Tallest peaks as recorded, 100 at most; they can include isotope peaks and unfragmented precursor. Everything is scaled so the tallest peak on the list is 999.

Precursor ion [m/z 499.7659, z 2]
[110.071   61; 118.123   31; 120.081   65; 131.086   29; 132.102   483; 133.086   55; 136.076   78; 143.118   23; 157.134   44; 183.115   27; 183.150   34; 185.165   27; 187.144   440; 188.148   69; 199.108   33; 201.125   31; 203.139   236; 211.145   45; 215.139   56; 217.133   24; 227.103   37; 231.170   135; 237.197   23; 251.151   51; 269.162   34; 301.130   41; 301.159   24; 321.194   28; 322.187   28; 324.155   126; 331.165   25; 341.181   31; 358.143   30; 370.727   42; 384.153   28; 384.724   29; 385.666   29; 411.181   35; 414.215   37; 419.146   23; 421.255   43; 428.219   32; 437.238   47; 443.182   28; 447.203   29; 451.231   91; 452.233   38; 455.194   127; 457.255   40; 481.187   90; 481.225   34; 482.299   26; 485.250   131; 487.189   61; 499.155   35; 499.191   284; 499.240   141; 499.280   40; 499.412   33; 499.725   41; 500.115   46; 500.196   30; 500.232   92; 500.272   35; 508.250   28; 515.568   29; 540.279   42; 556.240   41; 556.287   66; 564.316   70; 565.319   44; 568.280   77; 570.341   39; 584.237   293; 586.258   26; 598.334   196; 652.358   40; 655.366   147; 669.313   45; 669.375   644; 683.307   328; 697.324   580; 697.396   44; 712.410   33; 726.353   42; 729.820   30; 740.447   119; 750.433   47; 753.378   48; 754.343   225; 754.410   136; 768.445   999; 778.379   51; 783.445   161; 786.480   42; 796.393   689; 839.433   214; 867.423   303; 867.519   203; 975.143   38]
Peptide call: LPPEMEVAL
Chance of being right: 99%
Modifications: none | Elemental formula: C45H75N9O14S | Intensity explained: 36% | Bond coverage: 6 of 8 | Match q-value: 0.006 | Organism: Homo sapiens | Observed mass: 997.517 Da | Residues the ladder does not order: L1-P2, P3-E4
Matched peaks: y1 = 132.102, a2 = 183.150, y2 = 203.139, b2 = 211.145, int PPE = 324.155, int PEM = 358.143, b4 = 437.238, int PPEM = 455.194, int PEME = 487.189, b5 = 568.280, int PPEME = 584.237, int PEMEV = 586.258, int PPEMEV = 683.307, b6 = 697.324, b7-H2O = 778.379, b7 = 796.393, a8 = 839.433, b8 = 867.423

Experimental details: The sample was taken from Homo sapiens. Recorded for this sample: material: primary tumor tissue (rectum); clinical group: rectum adenocarcinoma; extract: HLA class I peptides (W6/32 immunoprecipitation). There was no protease digestion in this experiment. The spectra were recorded on Orbitrap Ascend.